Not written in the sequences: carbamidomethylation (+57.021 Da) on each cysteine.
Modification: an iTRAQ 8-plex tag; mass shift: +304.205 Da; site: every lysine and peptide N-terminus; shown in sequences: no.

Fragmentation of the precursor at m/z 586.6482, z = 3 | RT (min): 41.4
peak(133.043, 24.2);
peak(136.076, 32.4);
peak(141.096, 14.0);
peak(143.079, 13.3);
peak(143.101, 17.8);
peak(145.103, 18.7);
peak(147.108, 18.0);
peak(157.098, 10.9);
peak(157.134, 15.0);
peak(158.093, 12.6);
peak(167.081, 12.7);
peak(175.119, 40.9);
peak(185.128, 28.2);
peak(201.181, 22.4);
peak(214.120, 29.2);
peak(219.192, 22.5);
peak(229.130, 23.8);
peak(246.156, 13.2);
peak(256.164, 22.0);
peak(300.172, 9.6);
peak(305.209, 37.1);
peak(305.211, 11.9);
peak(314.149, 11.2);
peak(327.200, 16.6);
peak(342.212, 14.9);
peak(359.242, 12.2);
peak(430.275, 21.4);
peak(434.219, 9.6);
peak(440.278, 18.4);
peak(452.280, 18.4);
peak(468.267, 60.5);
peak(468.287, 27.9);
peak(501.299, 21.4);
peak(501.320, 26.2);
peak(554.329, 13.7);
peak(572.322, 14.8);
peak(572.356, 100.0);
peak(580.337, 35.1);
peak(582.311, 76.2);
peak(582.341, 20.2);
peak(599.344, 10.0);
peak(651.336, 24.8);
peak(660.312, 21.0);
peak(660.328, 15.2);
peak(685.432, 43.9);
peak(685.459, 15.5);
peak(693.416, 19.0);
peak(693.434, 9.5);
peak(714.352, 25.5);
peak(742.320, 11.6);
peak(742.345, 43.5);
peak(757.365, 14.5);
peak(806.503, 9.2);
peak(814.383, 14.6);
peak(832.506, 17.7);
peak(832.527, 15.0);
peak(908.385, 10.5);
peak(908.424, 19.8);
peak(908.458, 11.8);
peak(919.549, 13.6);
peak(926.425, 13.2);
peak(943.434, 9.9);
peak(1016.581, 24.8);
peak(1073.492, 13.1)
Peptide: YNCPSFLAAALAR
Estimated confidence: 0.99
Calculated monoisotopic mass: 1756.9237 Da
Error: -0.5 ppm
Explained intensity: 60%
Backbone bonds with an ion: 12 of 12
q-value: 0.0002
From protein: PPM-type phosphatase domain-containing protein (PPM1E, A0ABI7ZJ99)
Position in protein: 153-165
Taxon: Felis catus
Order not shown by the fragments: none
Annotation: 133.043 imm(C(cam)); 136.076 imm(Y); 143.079 int. AA; 157.134 int. LA-CO; 158.093 y1-NH3; 175.119 y1; 185.128 int. LA; 214.120 int. AAA; 229.130 y2-NH3; 246.156 y2; 256.164 int. LAA; 305.211 tag ion; 327.200 int. LAAA; 342.212 y3-NH3; 359.242 y3; 430.275 y4; 440.278 a1; 468.267 b1; 501.320 y5; 554.329 a2; 572.356 y6; 582.311 b2; 685.432 y7; 714.352 a3; 742.345 b3; 832.506 y8; 908.424 b5-H2O; 919.549 y9; 926.425 b5; 1016.581 y10; 1073.492 b6

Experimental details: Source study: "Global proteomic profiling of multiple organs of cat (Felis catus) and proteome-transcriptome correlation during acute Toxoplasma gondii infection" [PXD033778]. Taxon: Felis catus. Recorded for this sample: time: 7 days post-infection. Enzyme: trypsin. The measurements were made on TripleTOF 5600.